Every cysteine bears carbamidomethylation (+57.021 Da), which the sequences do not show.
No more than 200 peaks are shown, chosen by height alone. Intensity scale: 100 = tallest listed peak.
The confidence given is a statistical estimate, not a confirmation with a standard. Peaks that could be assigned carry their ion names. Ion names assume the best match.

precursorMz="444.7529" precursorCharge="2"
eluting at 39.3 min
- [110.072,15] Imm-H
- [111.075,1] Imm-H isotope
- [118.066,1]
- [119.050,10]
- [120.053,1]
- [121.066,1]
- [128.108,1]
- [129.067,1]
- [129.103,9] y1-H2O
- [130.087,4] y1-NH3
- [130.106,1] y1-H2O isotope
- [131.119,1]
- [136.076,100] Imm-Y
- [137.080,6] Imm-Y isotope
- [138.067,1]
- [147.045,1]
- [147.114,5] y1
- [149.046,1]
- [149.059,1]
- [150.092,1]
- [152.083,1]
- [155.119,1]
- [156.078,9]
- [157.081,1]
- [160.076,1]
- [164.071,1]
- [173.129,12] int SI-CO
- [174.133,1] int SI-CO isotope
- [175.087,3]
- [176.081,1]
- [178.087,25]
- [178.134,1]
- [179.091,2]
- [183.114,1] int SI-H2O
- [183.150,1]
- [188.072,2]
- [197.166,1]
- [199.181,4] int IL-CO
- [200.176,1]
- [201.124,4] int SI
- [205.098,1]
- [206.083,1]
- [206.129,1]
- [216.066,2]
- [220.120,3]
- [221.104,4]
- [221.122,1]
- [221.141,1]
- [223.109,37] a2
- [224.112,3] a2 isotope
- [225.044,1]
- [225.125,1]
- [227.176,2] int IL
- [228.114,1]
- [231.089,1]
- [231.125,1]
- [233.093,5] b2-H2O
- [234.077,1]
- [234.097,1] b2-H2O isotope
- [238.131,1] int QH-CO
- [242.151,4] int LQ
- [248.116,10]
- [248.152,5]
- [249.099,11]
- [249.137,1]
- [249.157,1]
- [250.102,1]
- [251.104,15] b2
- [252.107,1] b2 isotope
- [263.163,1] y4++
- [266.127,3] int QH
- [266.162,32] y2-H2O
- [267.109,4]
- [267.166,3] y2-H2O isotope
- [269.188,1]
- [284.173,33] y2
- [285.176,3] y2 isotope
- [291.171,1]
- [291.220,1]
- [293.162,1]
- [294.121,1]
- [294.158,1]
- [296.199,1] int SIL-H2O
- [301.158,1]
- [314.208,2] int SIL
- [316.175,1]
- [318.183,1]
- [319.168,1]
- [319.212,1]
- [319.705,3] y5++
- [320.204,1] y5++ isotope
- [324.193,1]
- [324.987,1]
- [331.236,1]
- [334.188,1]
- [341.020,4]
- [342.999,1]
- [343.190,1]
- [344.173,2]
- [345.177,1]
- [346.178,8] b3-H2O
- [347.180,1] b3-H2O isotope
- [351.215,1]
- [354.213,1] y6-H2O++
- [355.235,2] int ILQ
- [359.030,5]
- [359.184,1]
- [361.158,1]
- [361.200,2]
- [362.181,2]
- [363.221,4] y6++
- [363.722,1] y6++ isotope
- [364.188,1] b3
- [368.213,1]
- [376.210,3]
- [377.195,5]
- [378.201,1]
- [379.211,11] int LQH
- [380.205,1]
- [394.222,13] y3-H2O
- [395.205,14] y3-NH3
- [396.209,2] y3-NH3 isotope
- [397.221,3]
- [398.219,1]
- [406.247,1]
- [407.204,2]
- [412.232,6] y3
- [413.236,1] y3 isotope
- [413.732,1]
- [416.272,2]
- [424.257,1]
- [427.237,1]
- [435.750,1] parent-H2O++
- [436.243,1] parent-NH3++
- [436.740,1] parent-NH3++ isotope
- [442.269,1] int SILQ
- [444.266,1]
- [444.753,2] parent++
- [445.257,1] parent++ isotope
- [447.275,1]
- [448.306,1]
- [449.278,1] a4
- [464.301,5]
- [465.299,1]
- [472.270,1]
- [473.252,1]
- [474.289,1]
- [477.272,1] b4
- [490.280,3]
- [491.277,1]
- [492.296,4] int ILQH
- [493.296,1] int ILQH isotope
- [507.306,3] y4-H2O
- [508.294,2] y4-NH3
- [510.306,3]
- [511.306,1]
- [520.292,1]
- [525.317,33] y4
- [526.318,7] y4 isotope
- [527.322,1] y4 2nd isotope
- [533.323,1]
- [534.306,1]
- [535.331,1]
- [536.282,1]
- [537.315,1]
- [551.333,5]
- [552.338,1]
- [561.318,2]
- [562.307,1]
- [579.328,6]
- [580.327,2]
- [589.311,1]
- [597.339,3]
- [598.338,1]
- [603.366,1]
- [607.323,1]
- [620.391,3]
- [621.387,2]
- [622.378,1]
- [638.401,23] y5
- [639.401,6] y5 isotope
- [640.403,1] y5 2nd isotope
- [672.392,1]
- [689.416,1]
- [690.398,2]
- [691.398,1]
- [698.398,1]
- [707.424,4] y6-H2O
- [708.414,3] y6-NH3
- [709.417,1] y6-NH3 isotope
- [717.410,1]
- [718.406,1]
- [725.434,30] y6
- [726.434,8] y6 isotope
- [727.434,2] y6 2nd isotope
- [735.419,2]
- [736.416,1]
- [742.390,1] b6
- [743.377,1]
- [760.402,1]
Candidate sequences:
- YSILQHK (99%)
Modifications: none | Monoisotopic mass: 887.4865 Da | Matched intensity: 70% | Protein: Glycerol-3-phosphate dehydrogenase [NAD(+)], cytoplasmic (GPD1, P21695) | Location: 307-313 | Species: Homo sapiens | Order not shown by the fragments: none

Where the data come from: The sample was sourced from Homo sapiens. The technique used to fragment the peptides was HCD.